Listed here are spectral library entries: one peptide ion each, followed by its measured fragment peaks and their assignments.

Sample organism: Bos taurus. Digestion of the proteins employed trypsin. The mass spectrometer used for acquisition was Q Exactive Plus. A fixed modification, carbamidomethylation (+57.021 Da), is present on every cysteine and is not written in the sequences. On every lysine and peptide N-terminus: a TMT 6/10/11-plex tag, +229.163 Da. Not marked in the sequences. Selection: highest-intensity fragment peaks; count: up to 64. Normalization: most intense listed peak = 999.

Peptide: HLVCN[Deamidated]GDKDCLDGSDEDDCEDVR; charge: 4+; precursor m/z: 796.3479
1411.480   122 y12
1296.458   129 y11
1152.406   118 y9
1037.384   179 y8
1026.474   63 b7
1019.373   85 y8-H2O
943.957   141 b12^2
924.488   65
924.091   74
920.394   79
908.340   297 y7
886.444   67 b11^2
872.444   81
854.436   128 b5
829.907   136 b10^2
815.915   100
814.371   91
813.379   69
793.321   262 y6
792.841   115
792.645   67
760.365   76
749.890   306 b9^2
739.413   107 b4
699.340   90
692.372   60 b8^2
678.286   306 y5
645.339   94 int N[Deamidated]GDK
579.381   497 b3
544.273   72
518.258   93 y4
500.257   65 b9^3
480.313   713 b2
460.701   68
452.316   72 a2
427.721   72 b5^2
405.106   68 int DCE
389.213   150 y3
376.275   94
370.210   124 b4^2
367.229   709 b1
359.211   71
356.211   90
339.233   87 a1
290.194   69 b3^2
276.196   200
276.064   97 int CN[Deamidated]
274.187   999 y2
248.180   454
245.076   75 int DE
242.076   68
240.659   105 b2^2
230.170   720 intact tag
217.081   68 int DE-CO
203.066   65 int SD
185.055   82 int SD-H2O
175.119   413 y1
173.149   71
158.092   65 y1-NH3
145.061   69 int GS
133.060   80
133.043   437 imm C(cam)
110.071   64 imm H
102.055   69 imm E
Chance of being right: 99%

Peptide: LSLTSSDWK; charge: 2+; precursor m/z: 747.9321
1339.739   115
1337.725   187
1336.729   134
1322.713   21
1319.703   22
1265.699   56
1152.610   102 y8
1137.592   16
1119.581   30 b8
1065.567   44 y7
952.492   110 y6
933.506   279 b7
932.502   17
915.499   25 b7-H2O
851.445   80 y5
818.483   26 b6
764.410   48 y4
738.924   65 precursor-H2O^2
733.906   16
731.447   30 b5
725.922   30
677.385   43 y3
644.417   87 b4
616.425   19 a4
600.393   18
562.353   488 y2
561.356   26
543.369   112 b3
539.340   19
525.358   17 b3-H2O
515.372   56 a3
513.335   23
473.331   46
459.772   17
431.244   17
430.285   240 b2
412.275   23 b2-H2O
407.240   19
402.291   36 a2
376.275   262 y1
343.254   230 b1
317.202   24
315.259   207 a1
248.180   132
230.170   999 intact tag
229.166   42
213.087   17
188.159   87
186.153   33
183.149   17
176.159   62
175.156   30
175.119   44
173.149   48
173.128   20
171.076   17
159.091   83 imm W
136.076   77
120.081   165
110.071   88
103.054   19
101.101   20
101.071   27
100.097   19
Chance of being right: 99%

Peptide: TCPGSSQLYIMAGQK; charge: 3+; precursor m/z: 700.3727
1412.777   227
1223.588   241 b9
1187.657   122
1088.596   346
1060.529   452 b8
971.071   182
947.440   647 b7
919.444   118 a7
900.510   442
876.515   141 y6
819.382   118 b6
763.431   467 y5
755.471   96
732.356   281 b5
702.411   93
694.421   116
686.497   135
645.320   234 b4
632.393   530 y4
600.368   95
599.882   283
590.876   139
589.331   91
587.428   213
577.867   114
561.355   898 y3
549.357   289
530.769   435
529.369   93
505.842   311
504.331   165 y2
491.844   286
491.247   374 b2
490.257   125
474.226   154
465.221   141
463.308   112
456.306   680
456.215   137
442.309   351
430.303   92
401.193   164
400.697   95
376.275   609 y1
366.680   260
361.219   177
343.751   371
343.250   143
329.754   490
323.164   202
294.217   331
280.220   211
249.159   145
248.180   207
230.170   999 intact tag
226.118   141
216.098   143
199.108   97
175.119   321
169.133   92
136.076   920 imm Y
120.081   215
110.071   145
101.071   159 imm Q
Chance of being right: 99%

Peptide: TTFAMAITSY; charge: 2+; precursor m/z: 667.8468
1378.697   72
965.538   86 b7
911.504   73
852.445   654 b6
824.448   102 a6
781.410   810 b5
763.392   73 b5-H2O
753.412   117 a5
730.426   76
729.411   163
657.449   81
650.369   777 b4
649.369   96
643.430   121
622.377   105 a4
579.331   315 b3
574.336   83
560.191   74
546.371   80
543.334   240
523.341   162
489.357   172
473.329   418
432.264   171 b2
414.291   102
376.276   695
359.031   372
331.216   149 b1
301.207   118
292.126   148
269.112   176 y2
268.166   111
248.180   722
237.167   68
230.170   999 intact tag
223.108   77
215.139   99
201.123   80
199.107   80
197.129   85
189.087   132
188.159   116
187.087   78
185.092   104
182.081   348 y1
175.119   151
171.076   163
169.097   118
167.082   95
167.055   92
165.054   105
161.092   174
159.091   385
157.133   97
155.081   94
141.102   125
136.076   677 imm Y
133.043   116
120.081   578 imm F
116.070   89
110.072   574
104.053   282 imm M
102.056   104
101.072   77
Chance of being right: 99%

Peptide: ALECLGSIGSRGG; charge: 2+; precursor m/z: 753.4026
1352.659   71
1350.681   221
1349.660   166
1348.663   141
1347.640   60
1333.663   40
1331.639   50
1330.654   32
1276.616   53
1205.596   94 y12
1092.500   80 y11
963.463   111 y10
931.478   71
930.489   191
873.455   54 b6
836.469   86
816.447   62 b5
803.430   57 y9
792.389   35
778.393   38
747.385   51
746.881   33
744.389   68 precursor-H2O^2
733.408   43
703.359   113 b4
690.358   97 y8
675.365   43 a4
647.851   52
543.330   171 b3
515.332   49 a3
508.258   41
502.294   97
463.226   44
460.218   35
446.198   52
414.289   126 b2
393.232   58
386.295   58 a2
376.273   188
359.165   63 y4-NH3
331.216   36
317.202   36
301.207   387 b1
289.160   47 y3
273.211   213 a1
272.134   51 y3-NH3
248.180   127
230.170   999 intact tag
229.165   37
215.114   49
188.160   107
186.152   72
176.159   49
175.156   46
175.118   258
173.150   42
158.092   141
136.075   209
133.043   68 imm C(cam)
120.081   122
116.070   39
115.086   50
112.087   114 imm R-NH3
110.071   234
Chance of being right: 99%